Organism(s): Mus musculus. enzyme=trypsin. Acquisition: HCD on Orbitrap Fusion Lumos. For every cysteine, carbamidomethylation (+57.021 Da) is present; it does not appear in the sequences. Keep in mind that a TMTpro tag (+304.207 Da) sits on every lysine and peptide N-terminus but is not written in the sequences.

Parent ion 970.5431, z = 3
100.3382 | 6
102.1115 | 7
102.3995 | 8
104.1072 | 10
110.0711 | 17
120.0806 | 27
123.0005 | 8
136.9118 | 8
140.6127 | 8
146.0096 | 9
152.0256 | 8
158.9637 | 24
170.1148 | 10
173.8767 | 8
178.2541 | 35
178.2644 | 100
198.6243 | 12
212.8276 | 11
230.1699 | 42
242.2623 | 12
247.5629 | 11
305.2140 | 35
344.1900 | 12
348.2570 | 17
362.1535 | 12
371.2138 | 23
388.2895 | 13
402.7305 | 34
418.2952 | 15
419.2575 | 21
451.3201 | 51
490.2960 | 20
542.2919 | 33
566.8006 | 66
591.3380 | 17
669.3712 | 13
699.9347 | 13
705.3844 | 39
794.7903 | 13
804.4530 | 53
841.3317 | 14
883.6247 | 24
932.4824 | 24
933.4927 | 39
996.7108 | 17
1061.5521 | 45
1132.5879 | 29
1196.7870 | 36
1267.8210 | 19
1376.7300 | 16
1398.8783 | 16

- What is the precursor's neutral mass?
  Mass (neutral) 2908.607 Da, computed as (m/z − 1.00728) × 3.

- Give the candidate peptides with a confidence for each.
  {"NATNVEQAFMTMAAEIKK": "99%"}

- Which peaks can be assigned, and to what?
  120.0806 -> F immonium | 305.2140 -> intact tag | 419.2575 -> b1 | 451.3201 -> y1 | 490.2960 -> b2 | 591.3380 -> b3 | 699.9347 -> y7^2+ | 705.3844 -> b4 | 804.4530 -> b5 | 883.6247 -> y2 | 933.4927 -> b6 | 996.7108 -> y3 | 1061.5521 -> b7 | 1132.5879 -> b8 | 1196.7870 -> y5 | 1267.8210 -> y6 | 1398.8783 -> y7

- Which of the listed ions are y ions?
  y1, y2, y3, y5, y6 and y7.

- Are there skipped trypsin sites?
  Missed after K17; count 1.